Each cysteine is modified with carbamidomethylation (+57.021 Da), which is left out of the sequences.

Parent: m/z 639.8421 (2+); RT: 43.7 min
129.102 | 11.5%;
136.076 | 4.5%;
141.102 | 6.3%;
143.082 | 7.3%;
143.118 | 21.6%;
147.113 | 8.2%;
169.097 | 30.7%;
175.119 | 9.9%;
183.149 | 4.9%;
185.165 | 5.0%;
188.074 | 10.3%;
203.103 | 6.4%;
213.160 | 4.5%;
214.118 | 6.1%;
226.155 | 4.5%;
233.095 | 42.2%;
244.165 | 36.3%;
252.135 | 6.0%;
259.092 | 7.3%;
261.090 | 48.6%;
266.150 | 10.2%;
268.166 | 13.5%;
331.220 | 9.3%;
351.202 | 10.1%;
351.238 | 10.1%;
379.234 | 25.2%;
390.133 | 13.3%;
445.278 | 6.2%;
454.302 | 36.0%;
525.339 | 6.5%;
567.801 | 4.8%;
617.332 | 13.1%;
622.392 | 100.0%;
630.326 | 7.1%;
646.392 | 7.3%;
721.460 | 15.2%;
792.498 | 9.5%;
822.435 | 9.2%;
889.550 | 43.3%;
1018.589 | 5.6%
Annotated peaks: {"y1": 147.113, "y2": 244.165, "y4": 454.302, "y5": 525.339, "y6": 622.392, "y7": 721.460, "y8": 792.498, "y9": 889.550, "y9(2+)": 445.278, "y10": 1018.589, "b2": 261.090, "b3": 390.133, "y1-H2O": 129.102, "y2-H2O": 226.155, "a2": 233.095, "internal PA-CO": 141.102, "internal PA": 169.097, "internal EE": 259.092, "internal PAP": 266.150, "internal PAV": 268.166, "internal PAPL": 379.234}
Ranking:
* MEEPAVPAPLPK (prob. 99%)
Modifications: none | Formula: C58H95N13O17S | Precursor error: +0.5 ppm | Organism: Homo sapiens | Neutral mass: 1277.670 Da

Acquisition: Material from Homo sapiens was analysed. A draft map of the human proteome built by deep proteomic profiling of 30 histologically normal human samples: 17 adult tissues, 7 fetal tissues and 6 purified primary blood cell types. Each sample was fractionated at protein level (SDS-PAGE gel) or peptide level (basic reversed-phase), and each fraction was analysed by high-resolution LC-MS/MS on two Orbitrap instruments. Sample details: clinical group: histologically normal; time: adult; material: CD4+ T cells; extract: basic reversed-phase peptide fractionation; method: basic reversed-phase fractionation, LTQ Orbitrap Elite; fraction: 14. Ions fragmented via HCD.